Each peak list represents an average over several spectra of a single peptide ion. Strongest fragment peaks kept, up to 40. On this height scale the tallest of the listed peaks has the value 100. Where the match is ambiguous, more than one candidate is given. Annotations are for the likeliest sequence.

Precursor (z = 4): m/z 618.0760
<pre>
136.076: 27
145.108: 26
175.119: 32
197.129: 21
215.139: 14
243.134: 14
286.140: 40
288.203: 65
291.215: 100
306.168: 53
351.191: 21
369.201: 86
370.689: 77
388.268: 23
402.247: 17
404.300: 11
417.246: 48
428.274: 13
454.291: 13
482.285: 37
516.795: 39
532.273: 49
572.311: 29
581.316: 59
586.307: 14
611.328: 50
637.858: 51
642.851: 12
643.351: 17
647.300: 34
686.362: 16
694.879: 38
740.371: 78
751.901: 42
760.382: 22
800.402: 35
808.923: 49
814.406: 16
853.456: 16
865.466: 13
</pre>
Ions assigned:
- 175.119: y_1
- 288.203: y_2
- 417.246: y_3
- 532.273: y_4
- 647.300: y_5
- 760.382: y_6
- 516.795: y_7(2+)
- 581.316: y_8(2+)
- 637.858: y_9(2+)
- 694.879: y_10(2+)
- 751.901: y_11(2+)
- 808.923: y_12(2+)
- 865.466: y_13(2+)
- 369.201: b_2
- 482.285: b_3
- 611.328: b_4
- 306.168: b_4(2+)
- 740.371: b_5
- 370.689: b_5(2+)
- 853.456: b_6
- 572.311: y_8-H2O(2+)
- 686.362: y_10-NH3(2+)
- 351.191: b_2-H2O
- 454.291: a_3
- 215.139: internal IE-CO
- 243.134: internal IE
- 402.247: internal EK[iTRAQ4plex]
- 145.108: cleaved tag
First choice: [iTRAQ4plex]-SHIEELNNNIEK[iTRAQ4plex]IDDELR
Assignment confidence: confident
Modified residues: an iTRAQ 4-plex tag on the N-terminus and an iTRAQ 4-plex tag on K12; Calculated mass: 2468.2751 Da; Protein: Structural maintenance of chromosomes protein 3 homolog (PFD0685c, Q8I1U7); Protein's organism: Plasmodium falciparum

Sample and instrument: Sampled organism(s): Plasmodium falciparum. Peptide fragmentation: HCD.